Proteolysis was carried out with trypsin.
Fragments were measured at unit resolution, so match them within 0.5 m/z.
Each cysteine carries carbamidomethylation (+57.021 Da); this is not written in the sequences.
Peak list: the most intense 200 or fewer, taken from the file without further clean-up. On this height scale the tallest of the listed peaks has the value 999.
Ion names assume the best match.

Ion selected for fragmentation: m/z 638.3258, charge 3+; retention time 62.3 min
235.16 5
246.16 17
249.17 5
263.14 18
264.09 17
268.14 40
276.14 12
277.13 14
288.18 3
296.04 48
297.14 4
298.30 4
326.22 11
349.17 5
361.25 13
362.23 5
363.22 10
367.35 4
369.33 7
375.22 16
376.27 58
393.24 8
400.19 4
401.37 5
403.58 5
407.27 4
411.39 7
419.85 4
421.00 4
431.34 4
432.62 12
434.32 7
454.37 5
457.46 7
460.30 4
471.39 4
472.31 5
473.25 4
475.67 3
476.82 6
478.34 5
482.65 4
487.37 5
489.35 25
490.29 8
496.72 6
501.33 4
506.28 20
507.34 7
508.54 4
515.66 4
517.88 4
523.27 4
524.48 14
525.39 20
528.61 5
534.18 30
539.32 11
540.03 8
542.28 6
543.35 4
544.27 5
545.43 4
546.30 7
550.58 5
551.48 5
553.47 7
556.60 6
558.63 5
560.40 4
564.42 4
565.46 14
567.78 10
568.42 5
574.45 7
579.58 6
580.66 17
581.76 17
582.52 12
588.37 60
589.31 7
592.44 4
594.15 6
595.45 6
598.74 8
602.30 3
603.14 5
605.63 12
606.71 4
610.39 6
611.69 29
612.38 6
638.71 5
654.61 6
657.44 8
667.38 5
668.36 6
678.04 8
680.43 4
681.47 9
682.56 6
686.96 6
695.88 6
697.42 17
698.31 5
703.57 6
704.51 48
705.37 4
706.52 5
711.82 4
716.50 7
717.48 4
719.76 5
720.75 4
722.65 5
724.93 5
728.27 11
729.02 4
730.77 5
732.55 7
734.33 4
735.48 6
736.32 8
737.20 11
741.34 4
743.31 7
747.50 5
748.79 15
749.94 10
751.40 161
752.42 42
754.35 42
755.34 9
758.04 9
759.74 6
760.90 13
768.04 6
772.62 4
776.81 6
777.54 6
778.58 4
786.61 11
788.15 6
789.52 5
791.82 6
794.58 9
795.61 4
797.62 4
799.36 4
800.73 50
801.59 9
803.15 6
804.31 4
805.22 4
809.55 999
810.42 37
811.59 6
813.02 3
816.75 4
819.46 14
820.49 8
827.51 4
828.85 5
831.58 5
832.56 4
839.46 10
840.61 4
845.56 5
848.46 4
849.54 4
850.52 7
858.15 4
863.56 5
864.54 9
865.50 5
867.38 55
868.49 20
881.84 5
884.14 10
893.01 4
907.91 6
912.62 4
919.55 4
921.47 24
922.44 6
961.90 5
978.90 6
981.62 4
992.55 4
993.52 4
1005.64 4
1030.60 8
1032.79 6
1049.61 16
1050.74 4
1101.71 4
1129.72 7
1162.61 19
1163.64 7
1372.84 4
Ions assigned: 268.14 -> a3, 296.04 -> b3, 588.37 -> y5, 589.31 -> y5+i, 751.40 -> y6, 752.42 -> y6+i, 809.55 -> y14^2, 921.47 -> y8, 922.44 -> y8+i
Peptide matches:
- [-17.0265]-QAIPLDQNEGIYVQDVK [confident]
Modified residues: cyclisation to pyroglutamate on the N-terminus
Chemical formula: C85H133N21O29
Monoisotopic mass: 1911.9578 Da
Intensity explained: 46%
Bond coverage: 4 of 16
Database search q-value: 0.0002
Precursor neutral mass: 1911.956 Da
Residues the ladder does not order: Q1-I3, P4-E9, G10-I11, V13-K17